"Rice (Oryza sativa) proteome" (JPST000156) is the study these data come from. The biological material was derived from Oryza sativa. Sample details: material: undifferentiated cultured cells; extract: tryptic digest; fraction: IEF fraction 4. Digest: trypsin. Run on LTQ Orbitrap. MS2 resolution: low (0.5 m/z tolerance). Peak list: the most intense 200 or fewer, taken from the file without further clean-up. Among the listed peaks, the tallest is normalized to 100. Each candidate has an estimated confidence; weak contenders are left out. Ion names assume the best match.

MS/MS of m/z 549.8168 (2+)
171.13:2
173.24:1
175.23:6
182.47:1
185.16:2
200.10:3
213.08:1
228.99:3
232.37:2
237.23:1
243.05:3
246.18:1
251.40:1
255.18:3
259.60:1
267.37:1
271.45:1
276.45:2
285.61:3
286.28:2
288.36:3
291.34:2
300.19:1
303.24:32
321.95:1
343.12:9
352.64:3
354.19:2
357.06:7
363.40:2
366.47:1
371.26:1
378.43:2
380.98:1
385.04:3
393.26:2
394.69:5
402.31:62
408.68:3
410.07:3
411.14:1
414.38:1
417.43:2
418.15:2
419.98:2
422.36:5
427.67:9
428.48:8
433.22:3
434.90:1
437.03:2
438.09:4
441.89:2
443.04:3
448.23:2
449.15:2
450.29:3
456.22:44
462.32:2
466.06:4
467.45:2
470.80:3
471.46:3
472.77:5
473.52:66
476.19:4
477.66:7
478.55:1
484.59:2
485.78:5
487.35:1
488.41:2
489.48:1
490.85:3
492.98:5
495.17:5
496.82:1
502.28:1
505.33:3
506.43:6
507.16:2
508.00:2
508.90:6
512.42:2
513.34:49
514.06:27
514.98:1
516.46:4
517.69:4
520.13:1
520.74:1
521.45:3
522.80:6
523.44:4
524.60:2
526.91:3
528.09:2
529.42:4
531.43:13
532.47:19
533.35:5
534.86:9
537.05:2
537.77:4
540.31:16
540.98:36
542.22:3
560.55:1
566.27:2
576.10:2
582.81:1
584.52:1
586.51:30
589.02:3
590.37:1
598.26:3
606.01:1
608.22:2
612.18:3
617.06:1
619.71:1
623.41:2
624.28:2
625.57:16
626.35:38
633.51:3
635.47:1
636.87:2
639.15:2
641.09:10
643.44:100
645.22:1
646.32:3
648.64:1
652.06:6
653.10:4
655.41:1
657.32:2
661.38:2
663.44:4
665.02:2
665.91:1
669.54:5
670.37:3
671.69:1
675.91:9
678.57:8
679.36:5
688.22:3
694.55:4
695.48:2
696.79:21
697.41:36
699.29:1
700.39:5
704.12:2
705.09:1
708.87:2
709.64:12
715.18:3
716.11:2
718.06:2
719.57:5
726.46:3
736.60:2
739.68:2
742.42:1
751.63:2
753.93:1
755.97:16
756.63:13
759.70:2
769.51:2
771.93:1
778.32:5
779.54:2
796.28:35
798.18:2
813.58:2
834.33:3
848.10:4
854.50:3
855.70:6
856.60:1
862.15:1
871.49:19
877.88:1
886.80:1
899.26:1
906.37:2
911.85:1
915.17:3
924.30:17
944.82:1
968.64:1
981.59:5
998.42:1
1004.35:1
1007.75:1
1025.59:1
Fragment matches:
ion	m/z
y1 +R	175.23
y2 +Q	303.24
y3 +V	402.31
y4 +A	473.52
y5 +L	586.51
y6 +G	643.44
y7 +L	756.63
y8 +D	871.49
b4	343.12
b5 +L	456.22
b6 +G	513.34
b7 +L	626.35
b8 +A	697.41
b9 +V	796.28
a3	200.10
precursor-18^2+	540.98
Ranked matches:
* GAVDLGLAVQR	99%
PTMs: none; Monoisotopic mass: 1097.6193 Da; Precursor mass error: -0.2 ppm; Backbone bonds with an ion: 8 of 10; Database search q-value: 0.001; Neutral mass: 1097.619 Da; Order not shown by the fragments: G1-V3